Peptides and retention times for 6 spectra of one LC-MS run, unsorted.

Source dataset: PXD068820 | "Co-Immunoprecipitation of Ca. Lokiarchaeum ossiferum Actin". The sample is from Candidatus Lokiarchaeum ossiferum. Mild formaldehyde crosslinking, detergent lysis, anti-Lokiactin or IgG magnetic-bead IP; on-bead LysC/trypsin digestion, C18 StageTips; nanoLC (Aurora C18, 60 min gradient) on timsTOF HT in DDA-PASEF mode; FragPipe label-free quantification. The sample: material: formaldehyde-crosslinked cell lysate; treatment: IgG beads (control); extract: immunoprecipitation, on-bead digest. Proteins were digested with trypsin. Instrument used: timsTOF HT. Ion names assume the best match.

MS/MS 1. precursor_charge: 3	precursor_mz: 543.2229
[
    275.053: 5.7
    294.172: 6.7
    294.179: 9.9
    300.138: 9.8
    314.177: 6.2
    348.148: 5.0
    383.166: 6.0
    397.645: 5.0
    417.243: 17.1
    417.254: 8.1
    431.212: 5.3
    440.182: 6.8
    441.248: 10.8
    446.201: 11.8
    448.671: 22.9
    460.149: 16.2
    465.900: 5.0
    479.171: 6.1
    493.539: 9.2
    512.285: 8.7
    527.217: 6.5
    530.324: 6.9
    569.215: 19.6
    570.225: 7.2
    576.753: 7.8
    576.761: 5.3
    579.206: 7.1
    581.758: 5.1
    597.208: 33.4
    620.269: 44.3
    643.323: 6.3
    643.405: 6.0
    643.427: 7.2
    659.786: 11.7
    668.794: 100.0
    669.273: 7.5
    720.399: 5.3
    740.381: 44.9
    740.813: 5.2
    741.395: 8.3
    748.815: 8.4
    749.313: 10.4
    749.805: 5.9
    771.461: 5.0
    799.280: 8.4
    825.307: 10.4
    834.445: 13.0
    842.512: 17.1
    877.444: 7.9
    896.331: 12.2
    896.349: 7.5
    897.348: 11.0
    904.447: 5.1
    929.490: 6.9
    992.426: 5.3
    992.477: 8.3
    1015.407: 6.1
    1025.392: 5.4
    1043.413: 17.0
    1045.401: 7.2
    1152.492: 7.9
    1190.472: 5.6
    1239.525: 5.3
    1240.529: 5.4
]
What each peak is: 294.179 y(2); 441.248 y(3); 512.285 y(4); 643.323 y(5); 740.381 y(6); 877.444 y(7); 992.477 y(8); 1152.492 y(9); 576.753 y(9)++; 1239.525 y(10); 620.269 y(10)++; 668.794 y(11)++; 446.201 y(11)+++; 748.815 y(12)++; 659.786 y(11)-H2O++; 300.138 int PMA; 460.149 int PSC(cam)D; 597.208 int PSC(cam)DH; 749.313 y(12)++ isotope; 1240.529 y(10) isotope
Hits:
  MC(cam)PSC(cam)DHPMAFFK - secure
tR = 39.9 min

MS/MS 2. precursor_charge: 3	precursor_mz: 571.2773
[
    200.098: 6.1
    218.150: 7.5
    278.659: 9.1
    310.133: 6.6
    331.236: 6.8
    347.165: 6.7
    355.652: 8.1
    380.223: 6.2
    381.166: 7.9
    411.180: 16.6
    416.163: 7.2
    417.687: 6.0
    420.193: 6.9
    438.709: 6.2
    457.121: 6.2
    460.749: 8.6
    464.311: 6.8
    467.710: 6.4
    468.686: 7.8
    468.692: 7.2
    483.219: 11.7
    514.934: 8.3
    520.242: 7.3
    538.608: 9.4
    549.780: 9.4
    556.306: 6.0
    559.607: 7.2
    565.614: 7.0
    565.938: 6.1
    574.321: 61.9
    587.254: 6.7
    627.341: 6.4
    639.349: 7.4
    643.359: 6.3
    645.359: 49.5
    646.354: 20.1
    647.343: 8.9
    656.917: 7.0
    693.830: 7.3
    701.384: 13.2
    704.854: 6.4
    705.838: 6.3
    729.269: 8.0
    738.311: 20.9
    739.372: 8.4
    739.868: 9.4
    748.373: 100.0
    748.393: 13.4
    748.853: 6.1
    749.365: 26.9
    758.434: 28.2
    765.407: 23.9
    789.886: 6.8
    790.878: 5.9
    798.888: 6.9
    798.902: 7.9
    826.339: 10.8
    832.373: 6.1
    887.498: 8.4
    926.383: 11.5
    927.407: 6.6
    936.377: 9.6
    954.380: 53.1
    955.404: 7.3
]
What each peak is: 218.150 y(2); 331.236 y(3); 574.321 y(5); 645.359 y(6); 758.434 y(7); 887.498 y(8); 647.343 y(11)++; 704.854 y(12)++; 748.373 y(13)++; 798.902 y(14)++; 738.311 b(6); 954.380 b(8); 556.306 y(5)-H2O; 278.659 y(5)-H2O++; 627.341 y(6)-H2O; 739.372 y(13)-H2O++; 739.868 y(13)-NH3++; 789.886 y(14)-H2O++; 936.377 b(8)-H2O; 468.686 b(8)-H2O++; 926.383 a(8)
Hits:
  DTSDRYSELAQDLAK - secure
tR = 39.9 min

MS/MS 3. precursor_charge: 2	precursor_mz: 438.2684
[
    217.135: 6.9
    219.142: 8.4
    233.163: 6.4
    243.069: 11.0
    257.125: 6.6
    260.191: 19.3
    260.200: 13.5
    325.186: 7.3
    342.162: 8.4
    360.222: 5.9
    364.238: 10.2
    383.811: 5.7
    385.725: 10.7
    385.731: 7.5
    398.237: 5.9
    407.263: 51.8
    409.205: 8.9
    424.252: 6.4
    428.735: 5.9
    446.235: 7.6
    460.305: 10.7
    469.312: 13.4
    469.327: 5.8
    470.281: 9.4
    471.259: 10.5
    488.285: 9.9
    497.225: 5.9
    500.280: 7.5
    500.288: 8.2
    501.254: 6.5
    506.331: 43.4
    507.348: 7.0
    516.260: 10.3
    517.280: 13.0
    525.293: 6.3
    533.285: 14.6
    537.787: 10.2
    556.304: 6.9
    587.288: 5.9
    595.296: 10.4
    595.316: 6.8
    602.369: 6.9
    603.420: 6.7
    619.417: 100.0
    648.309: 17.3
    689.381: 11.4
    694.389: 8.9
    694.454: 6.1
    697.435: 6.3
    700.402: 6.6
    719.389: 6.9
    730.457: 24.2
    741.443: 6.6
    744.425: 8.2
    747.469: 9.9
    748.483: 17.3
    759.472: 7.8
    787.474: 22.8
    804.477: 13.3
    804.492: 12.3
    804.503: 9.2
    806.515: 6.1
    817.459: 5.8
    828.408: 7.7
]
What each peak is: 260.200 y(2); 407.263 y(3); 506.331 y(4); 619.417 y(5); 747.469 y(6); 804.503 y(7); 257.125 b(3); 730.457 y(6)-NH3; 787.474 y(7)-NH3; 398.237 int GQIV; 488.285 int QIVF
Hits:
  AGQIVFLK - secure
tR = 39.9 min

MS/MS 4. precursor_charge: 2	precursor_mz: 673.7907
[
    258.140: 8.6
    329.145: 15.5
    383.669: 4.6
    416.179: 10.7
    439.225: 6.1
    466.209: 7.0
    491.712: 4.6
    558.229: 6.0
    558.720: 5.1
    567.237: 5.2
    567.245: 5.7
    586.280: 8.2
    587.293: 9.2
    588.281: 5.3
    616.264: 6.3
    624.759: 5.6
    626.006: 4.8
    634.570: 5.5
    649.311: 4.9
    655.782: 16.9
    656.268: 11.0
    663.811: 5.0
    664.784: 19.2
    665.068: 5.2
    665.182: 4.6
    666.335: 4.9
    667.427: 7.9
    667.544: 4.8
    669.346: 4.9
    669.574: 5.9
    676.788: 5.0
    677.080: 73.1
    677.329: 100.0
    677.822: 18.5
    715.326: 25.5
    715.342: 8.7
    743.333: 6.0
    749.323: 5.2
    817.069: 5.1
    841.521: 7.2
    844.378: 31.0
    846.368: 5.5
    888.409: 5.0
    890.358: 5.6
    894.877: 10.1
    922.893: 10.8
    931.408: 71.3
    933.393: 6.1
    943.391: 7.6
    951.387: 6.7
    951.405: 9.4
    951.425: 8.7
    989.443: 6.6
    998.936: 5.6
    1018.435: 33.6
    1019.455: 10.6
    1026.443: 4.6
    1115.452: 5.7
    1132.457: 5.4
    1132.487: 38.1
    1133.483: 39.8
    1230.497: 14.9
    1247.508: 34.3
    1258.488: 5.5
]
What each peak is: 439.225 y(3); 586.280 y(4); 715.326 y(5); 844.378 y(6); 931.408 y(7); 466.209 y(7)++; 1018.435 y(8); 1132.487 y(9); 1247.508 y(10); 329.145 b(3); 416.179 b(4); 258.140 y(2)-H2O; 1115.452 y(9)-NH3; 558.229 y(9)-NH3++; 1230.497 y(10)-NH3; 890.358 b(8)-H2O; 664.784 precursor-H2O++; 1133.483 y(9) isotope
Hits:
  VDNSSEEFYEK - secure
tR = 25.7 min

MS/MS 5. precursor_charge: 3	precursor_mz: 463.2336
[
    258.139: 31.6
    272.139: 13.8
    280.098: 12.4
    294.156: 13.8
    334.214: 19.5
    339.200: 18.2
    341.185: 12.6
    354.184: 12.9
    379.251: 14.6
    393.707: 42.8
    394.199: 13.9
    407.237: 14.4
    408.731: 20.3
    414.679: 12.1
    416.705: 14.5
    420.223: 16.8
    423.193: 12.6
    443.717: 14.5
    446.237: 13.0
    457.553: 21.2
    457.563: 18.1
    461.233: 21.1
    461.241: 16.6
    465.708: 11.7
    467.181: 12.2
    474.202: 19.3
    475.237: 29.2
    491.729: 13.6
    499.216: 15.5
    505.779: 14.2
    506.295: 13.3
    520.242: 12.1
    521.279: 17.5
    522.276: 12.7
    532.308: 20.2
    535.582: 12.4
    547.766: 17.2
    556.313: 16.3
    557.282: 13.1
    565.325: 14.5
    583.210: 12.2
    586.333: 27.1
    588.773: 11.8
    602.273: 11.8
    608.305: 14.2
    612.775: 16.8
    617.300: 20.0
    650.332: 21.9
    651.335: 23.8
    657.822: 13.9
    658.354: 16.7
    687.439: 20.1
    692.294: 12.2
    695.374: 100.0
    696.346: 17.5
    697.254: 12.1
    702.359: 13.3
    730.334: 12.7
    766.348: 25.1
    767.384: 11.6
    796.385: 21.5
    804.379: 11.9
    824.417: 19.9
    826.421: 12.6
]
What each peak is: 602.273 y(4); 730.334 y(5); 547.766 y(8)++; 294.156 b(3); 407.237 b(4); 521.279 b(5); 658.354 b(6); 393.707 b(7)++; 475.237 b(8)++; 617.300 y(10)-NH3++; 612.775 b(10)-NH3++; 457.553 precursor-NH3+++
Hits:
  HGVLNHQYYEK - probable
tR = 19.7 min

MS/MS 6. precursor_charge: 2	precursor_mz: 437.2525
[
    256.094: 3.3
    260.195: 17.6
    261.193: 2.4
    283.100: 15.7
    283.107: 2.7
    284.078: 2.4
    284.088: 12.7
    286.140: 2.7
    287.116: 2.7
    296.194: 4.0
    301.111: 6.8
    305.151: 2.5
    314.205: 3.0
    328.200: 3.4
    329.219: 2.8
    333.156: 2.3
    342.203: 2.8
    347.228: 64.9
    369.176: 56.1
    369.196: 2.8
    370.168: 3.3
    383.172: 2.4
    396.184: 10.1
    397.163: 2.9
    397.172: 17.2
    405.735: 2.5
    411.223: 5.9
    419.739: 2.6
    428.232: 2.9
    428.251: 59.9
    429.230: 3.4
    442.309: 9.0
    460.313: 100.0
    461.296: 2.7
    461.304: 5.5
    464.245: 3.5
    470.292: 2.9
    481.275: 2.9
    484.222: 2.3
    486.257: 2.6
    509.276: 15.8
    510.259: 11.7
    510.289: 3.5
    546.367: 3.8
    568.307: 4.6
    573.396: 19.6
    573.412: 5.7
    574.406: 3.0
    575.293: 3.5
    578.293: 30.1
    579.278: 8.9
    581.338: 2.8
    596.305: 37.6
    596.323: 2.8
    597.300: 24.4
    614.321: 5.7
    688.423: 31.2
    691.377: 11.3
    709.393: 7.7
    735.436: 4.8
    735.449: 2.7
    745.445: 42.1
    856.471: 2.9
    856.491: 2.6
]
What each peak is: 260.195 y(2); 347.228 y(3); 460.313 y(4); 573.396 y(5); 688.423 y(6); 745.445 y(7); 301.111 b(3); 614.321 b(6); 329.219 y(3)-H2O; 283.107 b(3)-H2O; 284.088 b(3)-NH3; 396.184 b(4)-H2O; 397.172 b(4)-NH3; 509.276 b(5)-H2O; 510.259 b(5)-NH3; 596.305 b(6)-H2O; 709.393 b(7)-H2O; 428.251 precursor-H2O++; 286.140 int GDI; 296.194 int ILS-H2O; 314.205 int ILS; 342.203 int DIL
Hits:
  QGDILSIK - secure
tR = 34.5 min